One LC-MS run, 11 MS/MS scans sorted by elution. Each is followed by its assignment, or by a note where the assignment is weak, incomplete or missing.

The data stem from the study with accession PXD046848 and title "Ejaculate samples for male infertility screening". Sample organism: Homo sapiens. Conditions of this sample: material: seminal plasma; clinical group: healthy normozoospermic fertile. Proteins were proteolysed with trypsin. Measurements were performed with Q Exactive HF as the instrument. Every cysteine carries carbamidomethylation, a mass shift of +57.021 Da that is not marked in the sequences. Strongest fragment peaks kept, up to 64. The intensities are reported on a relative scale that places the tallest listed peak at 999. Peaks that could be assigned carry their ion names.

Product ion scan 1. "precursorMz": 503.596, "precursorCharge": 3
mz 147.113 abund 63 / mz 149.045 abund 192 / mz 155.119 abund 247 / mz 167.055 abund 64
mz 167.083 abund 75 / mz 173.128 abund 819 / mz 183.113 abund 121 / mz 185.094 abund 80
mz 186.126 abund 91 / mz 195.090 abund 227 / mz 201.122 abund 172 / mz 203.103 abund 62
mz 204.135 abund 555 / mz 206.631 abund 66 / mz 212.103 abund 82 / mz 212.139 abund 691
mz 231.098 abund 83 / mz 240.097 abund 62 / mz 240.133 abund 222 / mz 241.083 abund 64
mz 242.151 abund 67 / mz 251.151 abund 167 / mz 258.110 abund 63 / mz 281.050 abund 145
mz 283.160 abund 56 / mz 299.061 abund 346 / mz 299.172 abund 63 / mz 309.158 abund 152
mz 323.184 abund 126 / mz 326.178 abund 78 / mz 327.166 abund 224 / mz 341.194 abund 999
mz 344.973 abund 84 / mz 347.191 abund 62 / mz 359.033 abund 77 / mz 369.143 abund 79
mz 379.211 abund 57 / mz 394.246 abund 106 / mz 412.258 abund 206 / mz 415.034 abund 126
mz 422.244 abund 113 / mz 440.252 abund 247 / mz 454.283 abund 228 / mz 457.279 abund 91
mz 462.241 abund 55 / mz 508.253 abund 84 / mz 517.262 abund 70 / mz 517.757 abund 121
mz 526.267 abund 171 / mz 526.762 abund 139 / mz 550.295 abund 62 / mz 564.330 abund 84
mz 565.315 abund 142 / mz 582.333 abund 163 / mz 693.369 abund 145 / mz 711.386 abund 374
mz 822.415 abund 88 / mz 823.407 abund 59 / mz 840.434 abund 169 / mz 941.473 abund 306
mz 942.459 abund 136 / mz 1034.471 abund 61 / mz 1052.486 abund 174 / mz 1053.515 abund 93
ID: none found

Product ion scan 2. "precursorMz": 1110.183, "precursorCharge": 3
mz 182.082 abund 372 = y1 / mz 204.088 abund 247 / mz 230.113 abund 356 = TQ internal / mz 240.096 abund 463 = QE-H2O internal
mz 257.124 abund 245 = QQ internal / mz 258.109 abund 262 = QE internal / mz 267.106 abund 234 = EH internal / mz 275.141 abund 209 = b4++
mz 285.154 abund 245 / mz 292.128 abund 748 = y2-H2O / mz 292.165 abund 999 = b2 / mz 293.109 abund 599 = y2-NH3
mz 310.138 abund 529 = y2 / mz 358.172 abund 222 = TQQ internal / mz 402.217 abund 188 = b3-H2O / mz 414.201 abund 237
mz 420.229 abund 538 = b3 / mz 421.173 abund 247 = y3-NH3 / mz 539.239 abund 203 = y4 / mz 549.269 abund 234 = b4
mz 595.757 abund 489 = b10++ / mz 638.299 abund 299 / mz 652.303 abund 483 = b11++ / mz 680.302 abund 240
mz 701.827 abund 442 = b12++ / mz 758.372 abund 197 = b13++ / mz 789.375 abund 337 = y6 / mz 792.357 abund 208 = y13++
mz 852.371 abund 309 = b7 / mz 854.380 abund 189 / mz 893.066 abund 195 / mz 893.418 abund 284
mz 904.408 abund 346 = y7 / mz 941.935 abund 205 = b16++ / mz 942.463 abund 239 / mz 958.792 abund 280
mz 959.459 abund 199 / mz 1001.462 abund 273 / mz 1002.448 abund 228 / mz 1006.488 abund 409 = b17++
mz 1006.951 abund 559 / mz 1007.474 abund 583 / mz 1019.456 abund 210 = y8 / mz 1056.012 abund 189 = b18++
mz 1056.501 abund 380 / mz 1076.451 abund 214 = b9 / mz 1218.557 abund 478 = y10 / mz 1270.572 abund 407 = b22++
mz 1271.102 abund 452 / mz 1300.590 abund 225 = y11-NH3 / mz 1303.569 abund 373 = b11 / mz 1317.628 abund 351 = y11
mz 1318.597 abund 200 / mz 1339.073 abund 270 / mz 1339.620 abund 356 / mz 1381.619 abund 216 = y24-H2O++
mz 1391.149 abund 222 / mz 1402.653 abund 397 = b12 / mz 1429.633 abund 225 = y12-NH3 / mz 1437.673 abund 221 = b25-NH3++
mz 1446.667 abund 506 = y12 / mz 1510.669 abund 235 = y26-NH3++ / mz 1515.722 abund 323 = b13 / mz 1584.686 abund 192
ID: YKQESSESHNIVITEHEVAQDDHLTQQY
Probability correct: 99%
Explained intensity: 70%
Bond coverage: 19 of 27
Source protein: Semenogelin-2 (SEMG2, Q02383)
Protein positions: 546-573
Order not fixed by the main ion series: Y1-K2, S5-E7, S8-H9, T14-E15, A19-Q20, H23-L24, T25-Q26

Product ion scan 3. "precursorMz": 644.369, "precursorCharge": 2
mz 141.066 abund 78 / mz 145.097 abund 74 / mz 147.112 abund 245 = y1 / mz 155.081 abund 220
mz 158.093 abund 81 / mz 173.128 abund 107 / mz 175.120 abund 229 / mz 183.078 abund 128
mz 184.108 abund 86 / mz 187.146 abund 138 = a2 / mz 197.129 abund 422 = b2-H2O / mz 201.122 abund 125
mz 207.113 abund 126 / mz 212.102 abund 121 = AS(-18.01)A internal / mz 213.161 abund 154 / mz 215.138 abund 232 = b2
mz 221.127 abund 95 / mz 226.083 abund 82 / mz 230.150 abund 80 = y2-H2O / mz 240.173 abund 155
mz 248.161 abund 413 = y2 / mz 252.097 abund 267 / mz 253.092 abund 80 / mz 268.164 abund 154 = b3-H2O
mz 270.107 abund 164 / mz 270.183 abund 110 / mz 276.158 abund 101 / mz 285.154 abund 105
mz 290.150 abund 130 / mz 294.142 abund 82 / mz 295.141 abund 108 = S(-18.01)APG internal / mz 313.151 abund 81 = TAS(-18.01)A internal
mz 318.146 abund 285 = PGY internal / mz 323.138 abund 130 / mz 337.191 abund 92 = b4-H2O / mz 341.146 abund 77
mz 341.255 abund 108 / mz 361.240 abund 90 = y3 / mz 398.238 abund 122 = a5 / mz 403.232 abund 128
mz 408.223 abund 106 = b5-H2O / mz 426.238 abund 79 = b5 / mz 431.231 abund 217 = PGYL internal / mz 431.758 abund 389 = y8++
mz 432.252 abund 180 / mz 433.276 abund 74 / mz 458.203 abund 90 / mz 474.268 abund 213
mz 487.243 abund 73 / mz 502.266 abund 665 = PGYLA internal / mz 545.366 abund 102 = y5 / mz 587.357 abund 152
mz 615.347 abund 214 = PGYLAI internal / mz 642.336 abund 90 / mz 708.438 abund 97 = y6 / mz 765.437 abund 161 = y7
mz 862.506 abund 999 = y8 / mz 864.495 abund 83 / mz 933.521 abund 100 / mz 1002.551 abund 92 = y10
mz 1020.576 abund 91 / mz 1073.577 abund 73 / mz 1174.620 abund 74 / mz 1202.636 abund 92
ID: LTAS(-18.01)APGYLAITK
Probability correct: 50%
Other contenders: LT(-18.01)ASAPGYLAITK 30%
Source protein: Carboxypeptidase E (CPE, P16870)
Protein positions: 421-433

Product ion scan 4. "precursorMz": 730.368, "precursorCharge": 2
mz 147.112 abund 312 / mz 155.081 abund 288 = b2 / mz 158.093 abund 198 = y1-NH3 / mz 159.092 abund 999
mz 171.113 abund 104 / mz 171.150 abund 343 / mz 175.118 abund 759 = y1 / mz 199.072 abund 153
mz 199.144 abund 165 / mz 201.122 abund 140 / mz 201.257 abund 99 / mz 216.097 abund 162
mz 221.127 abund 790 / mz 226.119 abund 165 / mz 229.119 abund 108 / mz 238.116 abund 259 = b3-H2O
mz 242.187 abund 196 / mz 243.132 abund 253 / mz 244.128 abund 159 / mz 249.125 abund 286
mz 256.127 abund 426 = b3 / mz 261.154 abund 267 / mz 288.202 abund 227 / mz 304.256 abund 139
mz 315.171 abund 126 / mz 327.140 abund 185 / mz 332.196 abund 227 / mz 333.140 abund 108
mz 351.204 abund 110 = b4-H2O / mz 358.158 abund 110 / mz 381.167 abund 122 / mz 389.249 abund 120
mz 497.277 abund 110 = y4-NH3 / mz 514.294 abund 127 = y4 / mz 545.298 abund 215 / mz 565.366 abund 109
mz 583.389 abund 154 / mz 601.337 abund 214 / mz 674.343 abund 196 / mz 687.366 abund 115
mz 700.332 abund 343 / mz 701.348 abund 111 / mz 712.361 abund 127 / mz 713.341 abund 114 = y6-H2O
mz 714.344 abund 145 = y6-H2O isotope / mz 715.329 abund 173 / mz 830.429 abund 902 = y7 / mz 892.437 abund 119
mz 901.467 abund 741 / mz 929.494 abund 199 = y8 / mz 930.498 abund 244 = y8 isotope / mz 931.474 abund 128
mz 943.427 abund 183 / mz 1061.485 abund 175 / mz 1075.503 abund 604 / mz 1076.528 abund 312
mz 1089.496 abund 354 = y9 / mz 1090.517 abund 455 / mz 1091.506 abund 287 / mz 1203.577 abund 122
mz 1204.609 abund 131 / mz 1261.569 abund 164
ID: GPTLCVVGCPLER as its M+2 isotope
Probability correct: 99%
Explained intensity: 27%
Bond coverage: 7 of 12
Source protein: Kielin/chordin-like protein (KCP, Q6ZWJ8)
Protein positions: 1475-1487
Order not fixed by the main ion series: G1-P2, V7-C9, P10-E12

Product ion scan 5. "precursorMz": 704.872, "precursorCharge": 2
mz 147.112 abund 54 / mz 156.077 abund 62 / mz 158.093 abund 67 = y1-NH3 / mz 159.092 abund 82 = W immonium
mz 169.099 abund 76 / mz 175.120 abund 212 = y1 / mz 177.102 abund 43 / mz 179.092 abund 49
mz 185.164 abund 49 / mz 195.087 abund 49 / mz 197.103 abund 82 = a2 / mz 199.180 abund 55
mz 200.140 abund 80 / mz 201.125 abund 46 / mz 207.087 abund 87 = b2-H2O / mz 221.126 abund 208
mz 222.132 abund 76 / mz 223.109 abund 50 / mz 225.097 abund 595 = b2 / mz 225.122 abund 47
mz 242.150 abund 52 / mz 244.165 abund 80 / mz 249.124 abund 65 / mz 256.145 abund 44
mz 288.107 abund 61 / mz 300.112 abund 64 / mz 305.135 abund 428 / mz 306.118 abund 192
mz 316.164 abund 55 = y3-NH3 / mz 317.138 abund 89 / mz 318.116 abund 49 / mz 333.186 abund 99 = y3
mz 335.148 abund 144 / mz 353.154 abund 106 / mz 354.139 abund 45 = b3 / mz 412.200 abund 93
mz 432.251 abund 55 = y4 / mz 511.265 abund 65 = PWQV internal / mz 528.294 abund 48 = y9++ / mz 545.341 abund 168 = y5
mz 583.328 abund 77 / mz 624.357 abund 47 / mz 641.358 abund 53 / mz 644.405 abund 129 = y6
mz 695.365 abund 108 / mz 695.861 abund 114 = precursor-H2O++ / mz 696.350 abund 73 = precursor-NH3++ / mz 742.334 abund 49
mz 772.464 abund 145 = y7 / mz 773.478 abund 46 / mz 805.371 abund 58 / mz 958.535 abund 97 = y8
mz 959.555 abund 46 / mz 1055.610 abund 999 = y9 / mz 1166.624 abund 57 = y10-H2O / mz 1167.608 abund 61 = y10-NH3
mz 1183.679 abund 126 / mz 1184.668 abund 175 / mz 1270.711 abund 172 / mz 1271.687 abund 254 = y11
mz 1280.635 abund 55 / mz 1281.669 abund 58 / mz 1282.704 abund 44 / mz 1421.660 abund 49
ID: HSQ(+0.98)PWQVLVASR
Probability correct: 60%
Other contenders: HSQPWQVLVASR as its M+1 isotope 40%
Source protein: Prostate-specific antigen (KLK3, P07288)
Protein positions: 34-45

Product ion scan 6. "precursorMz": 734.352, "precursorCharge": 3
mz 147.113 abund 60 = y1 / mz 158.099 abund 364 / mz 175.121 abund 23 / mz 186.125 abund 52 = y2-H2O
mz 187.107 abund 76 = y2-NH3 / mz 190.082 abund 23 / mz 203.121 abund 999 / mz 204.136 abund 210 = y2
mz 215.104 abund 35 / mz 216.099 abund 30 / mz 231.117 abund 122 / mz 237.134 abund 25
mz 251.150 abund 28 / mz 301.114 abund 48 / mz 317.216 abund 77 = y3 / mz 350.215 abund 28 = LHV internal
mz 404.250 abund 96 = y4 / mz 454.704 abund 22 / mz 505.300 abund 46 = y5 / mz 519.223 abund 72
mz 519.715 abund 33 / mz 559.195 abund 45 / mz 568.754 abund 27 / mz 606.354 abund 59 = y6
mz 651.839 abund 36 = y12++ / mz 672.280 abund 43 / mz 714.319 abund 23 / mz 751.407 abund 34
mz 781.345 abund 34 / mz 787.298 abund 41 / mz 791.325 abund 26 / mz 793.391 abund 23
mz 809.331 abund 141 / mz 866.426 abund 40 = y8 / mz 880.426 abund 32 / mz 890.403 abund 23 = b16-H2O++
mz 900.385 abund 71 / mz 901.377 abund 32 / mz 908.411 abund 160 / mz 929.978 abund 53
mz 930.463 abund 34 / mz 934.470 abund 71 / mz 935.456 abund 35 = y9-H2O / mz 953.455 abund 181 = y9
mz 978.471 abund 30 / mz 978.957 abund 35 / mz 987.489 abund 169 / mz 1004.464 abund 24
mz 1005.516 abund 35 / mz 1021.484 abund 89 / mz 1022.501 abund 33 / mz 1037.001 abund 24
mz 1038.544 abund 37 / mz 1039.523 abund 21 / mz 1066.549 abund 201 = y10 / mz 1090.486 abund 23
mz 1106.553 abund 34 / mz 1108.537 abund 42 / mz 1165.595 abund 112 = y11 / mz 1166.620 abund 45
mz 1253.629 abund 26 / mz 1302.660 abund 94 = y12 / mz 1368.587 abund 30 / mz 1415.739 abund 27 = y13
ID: M(+15.99)VNGQE(-18.01)ELHVISMETTSIGK
Probability correct: 40%
Other contenders: M(+15.99)VNGQEE(-18.01)LHVISMETTSIGK 40%

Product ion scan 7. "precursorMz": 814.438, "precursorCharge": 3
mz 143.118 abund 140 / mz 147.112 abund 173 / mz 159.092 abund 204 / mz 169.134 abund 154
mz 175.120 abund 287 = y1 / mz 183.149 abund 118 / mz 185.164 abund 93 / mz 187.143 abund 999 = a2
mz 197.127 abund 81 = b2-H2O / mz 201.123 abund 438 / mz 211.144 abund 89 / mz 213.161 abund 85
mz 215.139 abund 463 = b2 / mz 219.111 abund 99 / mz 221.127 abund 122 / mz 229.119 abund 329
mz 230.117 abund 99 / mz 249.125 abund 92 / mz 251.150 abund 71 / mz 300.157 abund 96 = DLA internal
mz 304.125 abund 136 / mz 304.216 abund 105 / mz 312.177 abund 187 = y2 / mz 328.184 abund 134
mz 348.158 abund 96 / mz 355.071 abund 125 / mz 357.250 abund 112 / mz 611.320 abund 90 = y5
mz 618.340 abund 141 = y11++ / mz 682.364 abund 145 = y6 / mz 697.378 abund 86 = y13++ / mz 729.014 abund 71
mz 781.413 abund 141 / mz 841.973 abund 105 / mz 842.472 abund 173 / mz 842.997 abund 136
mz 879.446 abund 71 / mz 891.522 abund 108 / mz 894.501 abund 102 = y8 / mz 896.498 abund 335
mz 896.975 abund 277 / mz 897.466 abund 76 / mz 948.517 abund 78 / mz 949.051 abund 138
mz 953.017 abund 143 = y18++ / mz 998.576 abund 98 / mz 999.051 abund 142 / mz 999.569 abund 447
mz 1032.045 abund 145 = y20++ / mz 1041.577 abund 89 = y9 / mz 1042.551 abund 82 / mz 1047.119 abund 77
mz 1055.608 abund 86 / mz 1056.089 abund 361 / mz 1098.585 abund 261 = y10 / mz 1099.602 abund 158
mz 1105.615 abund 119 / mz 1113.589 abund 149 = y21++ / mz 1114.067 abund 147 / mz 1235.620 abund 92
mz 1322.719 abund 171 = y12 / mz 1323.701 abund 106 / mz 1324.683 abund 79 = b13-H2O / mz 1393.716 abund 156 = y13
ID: TLYSAIGIDLASHGFIVAAVEHR as its M+1 isotope
Probability correct: 99%
Explained intensity: 37%
Bond coverage: 13 of 22
Source protein: Platelet-activating factor acetylhydrolase (PLA2G7, Q13093)
Protein positions: 158-180
Order not fixed by the main ion series: T1-L2, S4-A5, I6-L10, I16-V17, A19-E21

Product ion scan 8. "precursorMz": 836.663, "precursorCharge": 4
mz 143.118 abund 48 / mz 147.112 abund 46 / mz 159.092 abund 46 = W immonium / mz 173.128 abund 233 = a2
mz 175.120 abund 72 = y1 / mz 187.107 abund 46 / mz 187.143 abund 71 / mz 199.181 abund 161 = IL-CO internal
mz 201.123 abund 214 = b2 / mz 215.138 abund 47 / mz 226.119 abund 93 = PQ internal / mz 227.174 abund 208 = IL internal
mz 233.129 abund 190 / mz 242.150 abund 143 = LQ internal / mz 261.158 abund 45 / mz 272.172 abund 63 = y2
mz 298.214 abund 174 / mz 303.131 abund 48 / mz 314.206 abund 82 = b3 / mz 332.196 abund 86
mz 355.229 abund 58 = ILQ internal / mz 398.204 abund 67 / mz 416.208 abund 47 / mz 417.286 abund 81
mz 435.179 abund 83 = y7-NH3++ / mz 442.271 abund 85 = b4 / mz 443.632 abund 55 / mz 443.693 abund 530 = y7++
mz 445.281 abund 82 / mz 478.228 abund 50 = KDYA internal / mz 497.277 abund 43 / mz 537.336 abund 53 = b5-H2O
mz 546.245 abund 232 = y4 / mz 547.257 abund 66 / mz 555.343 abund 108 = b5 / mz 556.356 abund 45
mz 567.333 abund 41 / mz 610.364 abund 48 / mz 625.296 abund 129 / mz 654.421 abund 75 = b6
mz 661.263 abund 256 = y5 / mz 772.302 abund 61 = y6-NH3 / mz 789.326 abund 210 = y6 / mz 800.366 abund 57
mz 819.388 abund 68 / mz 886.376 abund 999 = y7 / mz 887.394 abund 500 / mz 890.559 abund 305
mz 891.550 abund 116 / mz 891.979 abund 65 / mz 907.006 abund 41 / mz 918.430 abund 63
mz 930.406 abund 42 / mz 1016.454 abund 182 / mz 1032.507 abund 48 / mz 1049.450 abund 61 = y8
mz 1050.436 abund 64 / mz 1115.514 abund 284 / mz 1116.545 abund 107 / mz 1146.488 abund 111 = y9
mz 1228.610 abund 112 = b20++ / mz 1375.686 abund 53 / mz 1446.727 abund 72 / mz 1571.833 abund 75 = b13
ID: SILQLVKPWYDEVKDYAFPYPQDCNPR as its M+2 isotope
Probability correct: 99%
Explained intensity: 56%
Bond coverage: 14 of 26
Source protein: Peptidase inhibitor 15 (PI15, O43692)
Protein positions: 134-160
Order not fixed by the main ion series: S1-I2, K7-V13, K14-F18, C24-N25

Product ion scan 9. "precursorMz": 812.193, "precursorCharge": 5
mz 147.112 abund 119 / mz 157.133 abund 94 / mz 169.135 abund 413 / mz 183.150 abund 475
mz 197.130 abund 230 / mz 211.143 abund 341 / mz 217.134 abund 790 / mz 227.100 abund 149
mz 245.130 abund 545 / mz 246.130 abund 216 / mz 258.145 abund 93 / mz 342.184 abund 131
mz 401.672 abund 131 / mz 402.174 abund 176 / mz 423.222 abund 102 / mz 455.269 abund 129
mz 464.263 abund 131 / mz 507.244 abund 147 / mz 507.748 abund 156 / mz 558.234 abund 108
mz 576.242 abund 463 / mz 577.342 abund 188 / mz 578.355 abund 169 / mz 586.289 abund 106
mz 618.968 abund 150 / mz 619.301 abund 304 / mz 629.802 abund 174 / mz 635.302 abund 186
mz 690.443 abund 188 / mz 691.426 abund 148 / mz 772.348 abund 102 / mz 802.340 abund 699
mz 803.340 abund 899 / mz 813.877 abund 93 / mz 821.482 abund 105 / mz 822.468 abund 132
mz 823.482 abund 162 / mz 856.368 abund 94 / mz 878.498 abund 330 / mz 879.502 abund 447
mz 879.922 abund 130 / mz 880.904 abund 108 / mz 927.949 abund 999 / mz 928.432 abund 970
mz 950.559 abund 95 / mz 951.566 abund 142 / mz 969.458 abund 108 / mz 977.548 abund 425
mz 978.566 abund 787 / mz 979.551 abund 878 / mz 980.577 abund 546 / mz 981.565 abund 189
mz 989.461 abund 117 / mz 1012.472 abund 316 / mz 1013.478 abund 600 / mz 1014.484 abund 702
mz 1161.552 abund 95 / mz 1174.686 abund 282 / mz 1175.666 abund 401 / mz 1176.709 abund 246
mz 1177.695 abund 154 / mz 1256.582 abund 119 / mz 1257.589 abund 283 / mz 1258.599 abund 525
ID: unknown

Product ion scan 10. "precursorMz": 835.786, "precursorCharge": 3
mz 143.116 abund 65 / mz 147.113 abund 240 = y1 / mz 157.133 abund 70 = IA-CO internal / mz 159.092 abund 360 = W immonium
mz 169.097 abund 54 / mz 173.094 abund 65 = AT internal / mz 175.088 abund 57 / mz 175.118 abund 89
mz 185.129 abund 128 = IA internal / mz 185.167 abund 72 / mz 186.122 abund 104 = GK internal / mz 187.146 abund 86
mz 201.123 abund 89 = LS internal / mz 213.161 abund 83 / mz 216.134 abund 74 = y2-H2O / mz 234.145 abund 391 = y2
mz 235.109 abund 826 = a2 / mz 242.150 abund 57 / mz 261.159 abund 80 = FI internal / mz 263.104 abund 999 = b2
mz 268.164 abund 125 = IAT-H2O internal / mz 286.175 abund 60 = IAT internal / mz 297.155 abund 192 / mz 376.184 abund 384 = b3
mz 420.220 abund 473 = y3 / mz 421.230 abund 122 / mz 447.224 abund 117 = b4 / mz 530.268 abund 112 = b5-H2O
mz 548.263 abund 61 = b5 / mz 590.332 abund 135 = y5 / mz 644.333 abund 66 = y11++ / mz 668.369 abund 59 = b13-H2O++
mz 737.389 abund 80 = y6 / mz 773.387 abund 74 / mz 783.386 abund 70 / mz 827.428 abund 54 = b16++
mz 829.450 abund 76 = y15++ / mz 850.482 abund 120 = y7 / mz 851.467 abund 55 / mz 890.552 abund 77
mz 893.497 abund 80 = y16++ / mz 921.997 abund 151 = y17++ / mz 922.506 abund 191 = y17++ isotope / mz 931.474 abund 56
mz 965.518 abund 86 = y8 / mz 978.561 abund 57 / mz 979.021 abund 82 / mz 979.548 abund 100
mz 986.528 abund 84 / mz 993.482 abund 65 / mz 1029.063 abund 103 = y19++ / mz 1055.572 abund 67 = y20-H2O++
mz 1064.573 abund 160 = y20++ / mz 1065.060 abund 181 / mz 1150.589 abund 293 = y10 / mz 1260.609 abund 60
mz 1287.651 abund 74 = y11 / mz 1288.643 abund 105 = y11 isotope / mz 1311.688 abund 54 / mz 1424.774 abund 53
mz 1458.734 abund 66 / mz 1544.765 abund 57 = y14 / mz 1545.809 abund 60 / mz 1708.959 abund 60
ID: DFIATLGKLSGLHGQDLFGIWSK as its M+2 isotope
Probability correct: 99%
Explained intensity: 76%
Bond coverage: 17 of 22
Source protein: Prostatic acid phosphatase (ACP3, P15309)
Protein positions: 186-208
Order not fixed by the main ion series: D1-F2, S10-L12, G14-Q15, G19-I20

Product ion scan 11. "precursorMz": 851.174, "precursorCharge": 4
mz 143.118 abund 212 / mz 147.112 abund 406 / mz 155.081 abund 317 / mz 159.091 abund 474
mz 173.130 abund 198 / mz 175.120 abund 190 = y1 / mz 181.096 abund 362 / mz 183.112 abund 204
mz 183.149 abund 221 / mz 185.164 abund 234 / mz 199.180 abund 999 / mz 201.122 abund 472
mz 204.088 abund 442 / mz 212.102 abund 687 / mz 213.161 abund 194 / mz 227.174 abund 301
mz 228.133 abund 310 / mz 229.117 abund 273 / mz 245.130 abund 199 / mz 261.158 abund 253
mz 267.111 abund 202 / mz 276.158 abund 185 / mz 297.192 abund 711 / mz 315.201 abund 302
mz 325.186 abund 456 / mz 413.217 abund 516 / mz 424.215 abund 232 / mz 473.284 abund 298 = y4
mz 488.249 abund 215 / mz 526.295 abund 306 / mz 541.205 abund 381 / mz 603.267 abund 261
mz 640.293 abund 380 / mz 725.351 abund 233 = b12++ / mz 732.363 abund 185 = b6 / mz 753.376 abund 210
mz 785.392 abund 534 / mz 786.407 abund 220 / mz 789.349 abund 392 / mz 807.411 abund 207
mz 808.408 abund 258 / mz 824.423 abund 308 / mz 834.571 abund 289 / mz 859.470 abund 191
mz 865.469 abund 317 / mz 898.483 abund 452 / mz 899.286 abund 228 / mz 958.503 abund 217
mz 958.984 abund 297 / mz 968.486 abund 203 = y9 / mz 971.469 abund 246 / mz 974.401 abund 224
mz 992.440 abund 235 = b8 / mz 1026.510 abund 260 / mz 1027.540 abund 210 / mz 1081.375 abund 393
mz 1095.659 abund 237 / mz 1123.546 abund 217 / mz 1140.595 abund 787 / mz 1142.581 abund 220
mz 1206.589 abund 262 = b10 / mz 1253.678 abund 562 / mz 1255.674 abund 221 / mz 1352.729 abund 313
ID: AREDIFMETLKDIVEYYNDSN(+0.98)GSHVLQGR as its M+1 isotope
Probability correct: 25%
Other contenders: AREDIFMETLKDIVEYYNDSNGSHVLQGR as its M+2 isotope 15%